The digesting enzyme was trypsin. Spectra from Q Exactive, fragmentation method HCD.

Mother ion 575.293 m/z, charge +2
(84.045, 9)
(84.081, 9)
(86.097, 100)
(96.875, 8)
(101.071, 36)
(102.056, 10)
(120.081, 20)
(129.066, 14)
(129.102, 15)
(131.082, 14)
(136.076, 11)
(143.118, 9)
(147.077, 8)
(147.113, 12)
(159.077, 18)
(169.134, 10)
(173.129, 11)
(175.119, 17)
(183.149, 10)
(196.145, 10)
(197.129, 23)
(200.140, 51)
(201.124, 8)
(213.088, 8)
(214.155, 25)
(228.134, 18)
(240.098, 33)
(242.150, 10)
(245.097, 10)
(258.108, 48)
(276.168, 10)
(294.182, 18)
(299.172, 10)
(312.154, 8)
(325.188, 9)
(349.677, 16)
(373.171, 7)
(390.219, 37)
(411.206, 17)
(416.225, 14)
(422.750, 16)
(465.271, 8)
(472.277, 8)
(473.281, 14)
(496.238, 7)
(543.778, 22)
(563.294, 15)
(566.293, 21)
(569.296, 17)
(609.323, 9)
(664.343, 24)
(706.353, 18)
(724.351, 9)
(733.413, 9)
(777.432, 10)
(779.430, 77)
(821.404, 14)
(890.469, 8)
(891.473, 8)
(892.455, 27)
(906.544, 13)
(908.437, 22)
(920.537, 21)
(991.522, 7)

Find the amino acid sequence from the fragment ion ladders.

The uncharged mass of the precursor at m/z 575.293 (2+) is 1148.571 Da.

Take water plus a proton (19.018) as the start and read the y series from the C-terminus:
y1 147.113: +128.095 = K
y2 294.182: +147.069 = F
y4 496.238: +202.056 = a mass that would fit D + S
y5 609.323: +113.085 = L/I
y6 724.351: +115.028 = D
y7 821.404: +97.053 = P
y8 908.437: +87.033 = S
From the final y ion to the full peptide (MH+): 241.14 = a mass that would fit L/I + Q

That gives <241.14>SPDL<202.056>FK; these steps do not settle the rest. L = Leu or Ile.

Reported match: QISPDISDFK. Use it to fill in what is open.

Gap 241.14 -> QI (241.143)
Gap 202.056 -> SD (202.059)
Its calculated mass is 1148.571 Da, and the precursor gives 1148.571.

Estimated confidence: 0.99
Peak labels: 147.113 = y1; 294.182 = y2; 496.238 = y4; 609.323 = y5; 724.351 = y6; 821.404 = y7; 411.206 = y7++; 908.437 = y8; 242.150 = b2; 129.102 = y1-H2O; 312.154 = b3-NH3; 101.071 = a1; 214.155 = a2; 566.293 = precursor-H2O++; 84.045 = imm. Q-NH3; 84.081 = imm. K-NH3; 86.097 = imm. L/I; 120.081 = imm. F